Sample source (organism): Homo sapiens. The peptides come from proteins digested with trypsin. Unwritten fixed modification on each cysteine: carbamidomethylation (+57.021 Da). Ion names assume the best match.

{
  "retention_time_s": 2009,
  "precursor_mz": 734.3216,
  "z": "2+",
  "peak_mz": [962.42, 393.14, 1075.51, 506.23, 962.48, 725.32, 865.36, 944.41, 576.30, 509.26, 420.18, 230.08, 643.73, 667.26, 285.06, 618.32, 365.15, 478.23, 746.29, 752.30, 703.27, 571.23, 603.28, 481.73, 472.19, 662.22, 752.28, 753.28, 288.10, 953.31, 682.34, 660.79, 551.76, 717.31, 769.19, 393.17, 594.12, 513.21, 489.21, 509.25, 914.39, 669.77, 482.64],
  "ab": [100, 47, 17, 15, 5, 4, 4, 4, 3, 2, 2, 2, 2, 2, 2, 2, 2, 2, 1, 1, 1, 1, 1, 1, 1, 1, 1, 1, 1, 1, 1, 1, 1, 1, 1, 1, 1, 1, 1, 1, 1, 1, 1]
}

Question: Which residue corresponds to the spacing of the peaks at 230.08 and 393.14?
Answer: The gap equals 163.06 and corresponds to tyrosine (Y), which has a residue mass of 163.06.

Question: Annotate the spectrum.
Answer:
509.25: y5
752.28: y6 +Y(ph)
865.36: y7 +L
962.42: y8 +P
1075.51: y9 +L
230.08: b2 +ND
393.14: b3 +Y
506.23: b4 +L
603.28: b5 +P
944.41: y8-H2O
489.21: b4-NH3
365.15: a3
478.23: a4
725.32: prec-H2O(2+)

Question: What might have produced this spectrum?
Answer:
- NDYLPLY(ph)SSSTK (near certain, 98%)

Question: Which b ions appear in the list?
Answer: b2, b3, b4 and b5.

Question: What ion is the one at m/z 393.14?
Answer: m/z 393.14 is due to b3, that is, the first 3 residues (NDY), charge 1+.